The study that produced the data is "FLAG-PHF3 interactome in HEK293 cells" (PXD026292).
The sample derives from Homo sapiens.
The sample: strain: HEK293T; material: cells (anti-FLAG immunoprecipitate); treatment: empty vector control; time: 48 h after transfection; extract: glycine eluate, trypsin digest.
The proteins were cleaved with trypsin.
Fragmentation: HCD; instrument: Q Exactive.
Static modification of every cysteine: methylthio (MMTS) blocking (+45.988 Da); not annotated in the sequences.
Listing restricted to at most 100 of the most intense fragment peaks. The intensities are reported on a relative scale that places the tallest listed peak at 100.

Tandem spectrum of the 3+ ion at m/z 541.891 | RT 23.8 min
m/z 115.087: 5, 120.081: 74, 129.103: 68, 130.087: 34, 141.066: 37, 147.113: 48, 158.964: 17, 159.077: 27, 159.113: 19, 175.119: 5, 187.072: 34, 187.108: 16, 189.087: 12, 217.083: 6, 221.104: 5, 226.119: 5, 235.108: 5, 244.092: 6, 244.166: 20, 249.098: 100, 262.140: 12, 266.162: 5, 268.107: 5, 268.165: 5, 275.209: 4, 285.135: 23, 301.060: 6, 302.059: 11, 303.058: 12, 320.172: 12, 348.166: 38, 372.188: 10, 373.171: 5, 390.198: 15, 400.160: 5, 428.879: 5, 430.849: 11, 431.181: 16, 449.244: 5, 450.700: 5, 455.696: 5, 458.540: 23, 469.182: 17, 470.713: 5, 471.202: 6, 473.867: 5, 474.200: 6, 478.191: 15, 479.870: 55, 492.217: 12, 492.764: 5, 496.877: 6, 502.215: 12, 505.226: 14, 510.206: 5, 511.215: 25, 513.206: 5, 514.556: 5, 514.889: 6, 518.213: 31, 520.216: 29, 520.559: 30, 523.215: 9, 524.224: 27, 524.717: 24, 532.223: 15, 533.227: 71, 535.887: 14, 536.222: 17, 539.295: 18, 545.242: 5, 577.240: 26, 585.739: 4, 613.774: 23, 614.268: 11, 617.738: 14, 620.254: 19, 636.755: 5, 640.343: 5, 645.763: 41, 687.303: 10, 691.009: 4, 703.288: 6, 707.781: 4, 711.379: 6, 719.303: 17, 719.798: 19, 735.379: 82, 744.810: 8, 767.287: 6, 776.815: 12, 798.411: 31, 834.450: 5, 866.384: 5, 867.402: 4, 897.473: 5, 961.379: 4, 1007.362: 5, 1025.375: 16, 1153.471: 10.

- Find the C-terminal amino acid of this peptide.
  Lysine, symbol K.

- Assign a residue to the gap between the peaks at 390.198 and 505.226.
  The gap amounts to 115.028; the matching residue is aspartate (D) at residue mass 115.027.

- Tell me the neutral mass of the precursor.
  Take the m/z, subtract 1.00728, multiply what remains by 3, and you get 1622.651 Da.

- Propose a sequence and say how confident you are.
  ADFHKEEM[Oxidation]DDQDK (high)

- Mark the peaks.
  - 120.081: F immonium
- 129.103: y1-H2O
- 130.087: y1-NH3
- 147.113: y1
- 159.077: a2
- 187.072: b2
- 262.140: y2
- 372.188: y3-H2O
- 373.171: y3-NH3
- 390.198: y3
- 400.160: internal DFH
- 430.849: y10³⁺
- 431.181: y10³⁺+i
- 471.202: b4
- 479.870: y11³⁺
- 505.226: y4
- 518.213: y12³⁺
- 520.559: prec-CH4SO³⁺
- 535.887: prec-H2O³⁺
- 536.222: prec-NH3³⁺
- 545.242: y9-CH4SO²⁺
- 577.240: y9²⁺
- 617.738: b10²⁺
- 620.254: y5
- 645.763: y10²⁺
- 687.303: y11-CH4SO²⁺
- 703.288: y6-CH4SO
- 719.303: y11²⁺
- 767.287: y6
- 776.815: y12²⁺
- 961.379: y8-CH4SO
- 1007.362: y8-H2O
- 1025.375: y8
- 1153.471: y9